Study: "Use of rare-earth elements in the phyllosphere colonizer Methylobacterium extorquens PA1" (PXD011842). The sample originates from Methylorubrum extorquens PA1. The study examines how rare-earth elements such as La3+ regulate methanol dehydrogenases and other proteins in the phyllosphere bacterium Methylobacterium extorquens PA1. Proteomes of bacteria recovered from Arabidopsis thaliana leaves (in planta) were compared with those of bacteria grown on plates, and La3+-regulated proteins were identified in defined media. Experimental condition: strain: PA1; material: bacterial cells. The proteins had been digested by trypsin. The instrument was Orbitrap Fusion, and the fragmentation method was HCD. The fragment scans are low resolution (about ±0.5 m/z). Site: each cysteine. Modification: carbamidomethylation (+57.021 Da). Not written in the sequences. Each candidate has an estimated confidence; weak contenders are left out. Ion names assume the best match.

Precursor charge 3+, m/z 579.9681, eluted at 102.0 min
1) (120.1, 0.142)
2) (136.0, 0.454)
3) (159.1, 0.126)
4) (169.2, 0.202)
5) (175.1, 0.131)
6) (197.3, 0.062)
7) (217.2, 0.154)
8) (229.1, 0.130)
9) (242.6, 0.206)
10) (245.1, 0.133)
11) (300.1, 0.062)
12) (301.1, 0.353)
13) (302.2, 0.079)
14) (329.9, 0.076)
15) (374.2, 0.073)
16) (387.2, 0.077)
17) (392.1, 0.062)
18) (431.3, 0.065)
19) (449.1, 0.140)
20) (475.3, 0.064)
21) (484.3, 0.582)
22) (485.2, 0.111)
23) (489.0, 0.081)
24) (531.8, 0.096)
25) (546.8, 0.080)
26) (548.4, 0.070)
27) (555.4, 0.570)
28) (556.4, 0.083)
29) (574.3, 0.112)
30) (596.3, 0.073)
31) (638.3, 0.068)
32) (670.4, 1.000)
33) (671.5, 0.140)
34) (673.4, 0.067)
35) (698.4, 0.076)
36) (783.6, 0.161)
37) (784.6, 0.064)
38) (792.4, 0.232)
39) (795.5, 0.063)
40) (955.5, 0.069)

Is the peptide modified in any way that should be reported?
Nope.

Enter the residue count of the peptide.
Number of residues: 15.

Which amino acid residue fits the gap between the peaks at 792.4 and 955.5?
The match is tyrosine (Y): gap 163.1, residue mass 163.1.

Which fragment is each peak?
* 120.1 = immonium F
* 136.0 = immonium Y
* 175.1 = y1
* 217.2 = a2
* 242.6 = y4^2+
* 245.1 = b2
* 387.2 = y3
* 431.3 = a4
* 484.3 = y4
* 485.2 = y4 13C
* 531.8 = y9^2+
* 555.4 = y5
* 556.4 = y5 13C
* 574.3 = parent-H2O^3+
* 670.4 = y6
* 671.5 = y6 13C
* 783.6 = y7
* 784.6 = y7 13C
* 792.4 = b7
* 955.5 = b8

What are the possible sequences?
LMVDAFDYLDAPVLR 99%

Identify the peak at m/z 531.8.
m/z 531.8 is assigned as y9^2+, that is, the last 9 residues (DYLDAPVLR), charge 2+.

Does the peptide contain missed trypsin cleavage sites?
Zero missed sites.

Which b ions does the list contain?
b2, b7 and b8.

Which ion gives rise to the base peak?
The ion observed at m/z 670.4 is y6. It represents the last 6 residues (DAPVLR), charge 1+.